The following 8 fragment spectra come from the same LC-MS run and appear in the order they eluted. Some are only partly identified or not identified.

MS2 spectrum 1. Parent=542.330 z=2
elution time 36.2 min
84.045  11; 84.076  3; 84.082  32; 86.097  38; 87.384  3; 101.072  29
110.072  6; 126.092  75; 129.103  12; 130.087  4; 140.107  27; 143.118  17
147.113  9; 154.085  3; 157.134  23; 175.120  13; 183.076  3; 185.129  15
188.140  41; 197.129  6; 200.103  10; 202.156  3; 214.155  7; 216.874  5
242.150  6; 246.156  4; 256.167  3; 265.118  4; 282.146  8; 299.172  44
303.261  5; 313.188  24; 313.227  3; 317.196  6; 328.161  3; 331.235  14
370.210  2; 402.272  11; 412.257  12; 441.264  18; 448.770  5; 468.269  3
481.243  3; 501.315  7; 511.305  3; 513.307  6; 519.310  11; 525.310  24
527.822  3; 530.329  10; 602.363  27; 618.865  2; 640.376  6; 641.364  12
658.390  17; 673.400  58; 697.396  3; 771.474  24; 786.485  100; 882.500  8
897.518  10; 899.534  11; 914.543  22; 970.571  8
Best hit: LAQIQQAK(prop)K (highly likely, 90%)
Annotated peaks:
- immonium Q-NH3, 84.05
- immonium K-NH3, 84.08
- immonium L/I, 86.10
- immonium Q, 101.07
- y1-H2O, 129.10
- y1-NH3, 130.09
- y1, 147.11
- a2, 157.13
- b2, 185.13
- b3, 313.19
- y2-H2O, 313.23
- int. QQA, 328.16
- y2, 331.24
- int. QIQ, 370.21
- y3, 402.27
- y4-NH3, 513.31
- y4, 530.33
- y5-NH3, 641.36
- y5, 658.39
- y6, 771.47
- y7-NH3, 882.50
- y7, 899.53
- y8, 970.57

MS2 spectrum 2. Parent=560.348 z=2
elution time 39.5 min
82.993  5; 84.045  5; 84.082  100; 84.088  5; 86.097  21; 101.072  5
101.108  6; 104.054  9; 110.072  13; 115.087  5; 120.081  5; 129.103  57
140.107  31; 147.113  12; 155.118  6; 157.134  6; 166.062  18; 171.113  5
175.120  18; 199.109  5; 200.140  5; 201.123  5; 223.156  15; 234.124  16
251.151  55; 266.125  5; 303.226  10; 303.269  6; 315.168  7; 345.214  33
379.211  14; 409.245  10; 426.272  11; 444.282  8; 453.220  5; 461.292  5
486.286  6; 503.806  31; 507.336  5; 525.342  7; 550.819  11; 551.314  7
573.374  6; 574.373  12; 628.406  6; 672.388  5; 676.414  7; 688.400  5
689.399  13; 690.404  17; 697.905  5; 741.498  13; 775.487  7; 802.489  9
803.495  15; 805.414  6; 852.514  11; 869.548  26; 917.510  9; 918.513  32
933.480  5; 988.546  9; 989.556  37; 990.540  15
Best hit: LHQLK(prop)VPTK (highly likely, 90%)
Annotated peaks:
- immonium Q-NH3, 84.05
- immonium K-NH3, 84.08
- immonium L/I, 86.10
- immonium Q, 101.07
- immonium K, 101.11
- immonium H, 110.07
- y1-H2O, 129.10
- y1, 147.11
- a2, 223.16
- b2, 251.15
- y3, 345.21
- b3, 379.21
- y4-H2O, 426.27
- y4, 444.28
- y8++, 503.81
- int. QLK(prop)V, 525.34
- y5, 628.41
- b5, 676.41
- y6, 741.50
- b6, 775.49
- y7-NH3, 852.51
- y7, 869.55

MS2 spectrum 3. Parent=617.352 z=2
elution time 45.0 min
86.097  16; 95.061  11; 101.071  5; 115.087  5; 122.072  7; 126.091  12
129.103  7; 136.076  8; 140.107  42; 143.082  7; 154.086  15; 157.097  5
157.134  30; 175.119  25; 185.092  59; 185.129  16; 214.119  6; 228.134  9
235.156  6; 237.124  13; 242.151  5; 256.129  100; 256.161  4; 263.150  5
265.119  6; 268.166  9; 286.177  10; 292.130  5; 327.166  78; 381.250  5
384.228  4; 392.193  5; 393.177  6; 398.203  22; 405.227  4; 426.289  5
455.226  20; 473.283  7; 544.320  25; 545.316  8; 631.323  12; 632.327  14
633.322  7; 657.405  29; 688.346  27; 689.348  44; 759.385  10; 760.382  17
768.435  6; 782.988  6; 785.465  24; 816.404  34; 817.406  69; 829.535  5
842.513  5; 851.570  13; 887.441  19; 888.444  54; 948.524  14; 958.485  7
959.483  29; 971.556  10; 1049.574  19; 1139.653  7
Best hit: AITYQIAK(prop)NR (highly likely, 90%)
Annotated peaks:
- immonium L/I, 86.10
- immonium Q, 101.07
- immonium Y, 136.08
- a2, 157.13
- y1, 175.12
- b2, 185.13
- b3-H2O, 268.17
- b3, 286.18
- int. TYQ, 393.18
- y3, 473.28
- y4, 544.32
- y5, 657.41
- y6-NH3, 768.44
- y6, 785.47
- y7, 948.52
- y8, 1049.57

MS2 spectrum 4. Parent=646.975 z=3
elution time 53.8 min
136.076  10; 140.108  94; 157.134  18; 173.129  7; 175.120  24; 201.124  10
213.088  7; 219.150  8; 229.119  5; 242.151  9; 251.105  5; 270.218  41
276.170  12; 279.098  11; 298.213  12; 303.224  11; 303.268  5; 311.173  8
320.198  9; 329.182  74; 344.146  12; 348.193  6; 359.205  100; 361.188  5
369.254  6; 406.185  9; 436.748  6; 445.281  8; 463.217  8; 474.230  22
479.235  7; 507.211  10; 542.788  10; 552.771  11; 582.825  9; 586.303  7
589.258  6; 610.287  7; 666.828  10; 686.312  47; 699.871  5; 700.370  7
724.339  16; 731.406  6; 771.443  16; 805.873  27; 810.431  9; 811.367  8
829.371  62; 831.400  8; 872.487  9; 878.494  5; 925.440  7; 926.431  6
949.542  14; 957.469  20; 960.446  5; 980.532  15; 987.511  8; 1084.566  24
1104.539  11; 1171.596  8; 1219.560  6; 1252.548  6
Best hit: SGK(prop)YDLDFK(prop)SPDDPSR (highly likely, 90%)
Annotated peaks:
- immonium Y, 136.08
- y1, 175.12
- int. DL-CO, 201.12
- int. PD, 213.09
- int. DL, 229.12
- int. GK(prop), 242.15
- int. YD-CO, 251.11
- int. YD, 279.10
- b3-H2O, 311.17
- int. K(prop)Y-CO, 320.20
- b3, 329.18
- int. DLD, 344.15
- int. K(prop)Y, 348.19
- y3, 359.21
- int. K(prop)YD, 463.22
- y4, 474.23
- y8++, 479.24
- int. YDLD, 507.21
- y9++, 552.77
- y5, 589.26
- y10++, 610.29
- y11++, 666.83
- y6, 686.31
- y12++, 724.34
- y13++, 805.87
- y15++, 926.43
- y8, 957.47
- y9, 1104.54
- y10, 1219.56

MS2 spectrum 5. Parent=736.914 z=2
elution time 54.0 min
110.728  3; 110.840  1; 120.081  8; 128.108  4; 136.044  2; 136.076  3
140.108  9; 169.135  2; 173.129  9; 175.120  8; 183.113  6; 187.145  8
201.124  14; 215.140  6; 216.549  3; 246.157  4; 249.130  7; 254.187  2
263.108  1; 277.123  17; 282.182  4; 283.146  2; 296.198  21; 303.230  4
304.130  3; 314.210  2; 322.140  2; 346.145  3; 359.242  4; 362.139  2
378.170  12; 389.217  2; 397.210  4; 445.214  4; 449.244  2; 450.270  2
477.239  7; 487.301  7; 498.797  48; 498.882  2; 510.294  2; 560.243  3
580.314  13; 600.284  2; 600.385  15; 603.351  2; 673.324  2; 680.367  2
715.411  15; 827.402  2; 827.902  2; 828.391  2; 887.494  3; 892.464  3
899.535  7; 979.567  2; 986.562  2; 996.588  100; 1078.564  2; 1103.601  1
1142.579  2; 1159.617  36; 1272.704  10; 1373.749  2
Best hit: VTIM(ox)PK(lac)DIQLAR (more likely than not, 75%) or other (less likely, 25%)
Annotated peaks:
- a2, 173.13
- y1, 175.12
- b2-H2O, 183.11
- b2, 201.12
- y2, 246.16
- b3-H2O, 296.20
- b3, 314.21
- y3, 359.24
- int. M(ox)PK(lac), 445.21
- y4, 487.30
- int. M(ox)PK(lac)D, 560.24
- y9++, 580.31
- y5, 600.39
- y6, 715.41
- y9, 1159.62
- y10, 1272.70
- y11, 1373.75

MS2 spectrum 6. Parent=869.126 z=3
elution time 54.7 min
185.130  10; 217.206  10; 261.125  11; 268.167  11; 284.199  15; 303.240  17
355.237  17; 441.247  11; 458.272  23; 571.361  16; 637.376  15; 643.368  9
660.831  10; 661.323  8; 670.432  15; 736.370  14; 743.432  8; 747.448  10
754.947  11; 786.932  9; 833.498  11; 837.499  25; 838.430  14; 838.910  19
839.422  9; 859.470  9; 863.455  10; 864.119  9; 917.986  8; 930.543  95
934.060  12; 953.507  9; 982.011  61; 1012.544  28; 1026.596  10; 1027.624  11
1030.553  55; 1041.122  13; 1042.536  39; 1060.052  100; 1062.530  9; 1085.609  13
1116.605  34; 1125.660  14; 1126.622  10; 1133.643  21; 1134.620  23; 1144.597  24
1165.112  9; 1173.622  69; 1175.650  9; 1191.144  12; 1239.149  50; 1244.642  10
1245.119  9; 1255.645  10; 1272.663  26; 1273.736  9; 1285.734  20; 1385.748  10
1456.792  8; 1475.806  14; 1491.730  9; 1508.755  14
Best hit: KMNLGVGAYRDDNGK(prop)PYVLPSVR (highly likely, 90%)
Annotated peaks:
- int. PY, 261.13
- y4-NH3, 441.25
- y4, 458.27
- y5, 571.36
- b6, 643.37
- b12++, 660.83
- y6, 670.43
- y7, 833.50
- b15++, 838.43
- prec-NH3+++, 863.46
- y15++, 917.99
- y8, 930.54
- y16++, 953.51
- y17++, 982.01
- y19++, 1060.05
- y20++, 1116.61
- y21-NH3++, 1165.11
- y21++, 1173.62
- y22++, 1239.15
- y11, 1285.73
- b14, 1491.73

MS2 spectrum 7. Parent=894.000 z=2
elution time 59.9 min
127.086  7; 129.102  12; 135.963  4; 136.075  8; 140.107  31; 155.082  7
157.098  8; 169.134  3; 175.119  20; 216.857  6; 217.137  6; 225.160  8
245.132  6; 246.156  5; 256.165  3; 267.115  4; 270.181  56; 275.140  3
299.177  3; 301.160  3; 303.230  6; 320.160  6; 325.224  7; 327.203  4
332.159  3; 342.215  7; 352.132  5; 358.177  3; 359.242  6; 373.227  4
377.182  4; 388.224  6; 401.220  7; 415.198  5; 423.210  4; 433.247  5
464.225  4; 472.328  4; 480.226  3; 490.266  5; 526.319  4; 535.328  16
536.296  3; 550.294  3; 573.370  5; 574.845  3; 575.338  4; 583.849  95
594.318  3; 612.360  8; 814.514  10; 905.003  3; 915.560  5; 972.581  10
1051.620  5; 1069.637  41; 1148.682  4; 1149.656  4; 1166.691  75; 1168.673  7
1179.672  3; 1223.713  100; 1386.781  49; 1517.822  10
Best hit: GVLMYGPPGTGK(prop)TLLAR (highly likely, 90%)
Annotated peaks:
- int. GP-CO, 127.09
- a2, 129.10
- immonium Y, 136.08
- int. GP, 155.08
- b2, 157.10
- y1, 175.12
- int. LM-CO, 217.14
- int. LM, 245.13
- y2, 246.16
- b3, 270.18
- y3-NH3, 342.22
- int. MYG, 352.13
- y3, 359.24
- a4, 373.23
- b4, 401.22
- int. YGPP, 415.20
- y4, 472.33
- y10-H2O++, 526.32
- y10++, 535.33
- y5, 573.37
- y11-H2O++, 574.85
- y11-NH3++, 575.34
- y11++, 583.85
- y12++, 612.36
- y7, 814.51
- y8, 915.56
- y9, 972.58
- y10-H2O, 1051.62
- y10, 1069.64
- y11-H2O, 1148.68
- y11-NH3, 1149.66
- y11, 1166.69
- y12, 1223.71
- y13, 1386.78
- y14, 1517.82

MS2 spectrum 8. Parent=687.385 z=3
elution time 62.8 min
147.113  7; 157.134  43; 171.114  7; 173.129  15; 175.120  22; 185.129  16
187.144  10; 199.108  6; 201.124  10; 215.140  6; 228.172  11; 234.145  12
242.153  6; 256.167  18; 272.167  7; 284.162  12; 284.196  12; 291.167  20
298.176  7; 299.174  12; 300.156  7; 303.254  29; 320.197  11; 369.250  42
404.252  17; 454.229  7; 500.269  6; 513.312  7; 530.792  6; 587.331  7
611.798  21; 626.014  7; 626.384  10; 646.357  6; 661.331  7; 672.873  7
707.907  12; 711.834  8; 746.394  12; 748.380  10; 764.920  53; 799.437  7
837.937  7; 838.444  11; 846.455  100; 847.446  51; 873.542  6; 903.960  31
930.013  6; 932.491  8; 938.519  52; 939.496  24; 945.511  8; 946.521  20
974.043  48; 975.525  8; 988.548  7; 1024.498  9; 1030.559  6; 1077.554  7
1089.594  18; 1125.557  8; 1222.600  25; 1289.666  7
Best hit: LAK(prop)YNQLLRIEEELGSK (highly likely, 90%)
Annotated peaks:
- y1, 147.11
- a2, 157.13
- int. LG, 171.11
- b2, 185.13
- int. AK(prop)-CO, 228.17
- y2, 234.15
- int. QL, 242.15
- int. AK(prop), 256.17
- y3, 291.17
- int. ELG, 300.16
- b3, 369.25
- y4, 404.25
- y9++, 530.79
- y10++, 587.33
- y15+++, 626.01
- b10-H2O++, 626.38
- b5, 646.36
- y12++, 707.91
- y13++, 764.92
- y14-NH3++, 837.94
- y14-NH3++ 13C, 838.44
- y14++, 846.46
- y15-NH3++, 930.01
- y15++, 938.52
- y16++, 974.04

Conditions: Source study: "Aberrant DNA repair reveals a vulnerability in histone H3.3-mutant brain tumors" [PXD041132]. Taxonomy: Homo sapiens. Experimental condition: strain: U2OS; material: cells (histone gel bands from total extract). Protein digestion was performed with trypsin. Note that the data were acquired on Q Exactive HF with HCD fragmentation.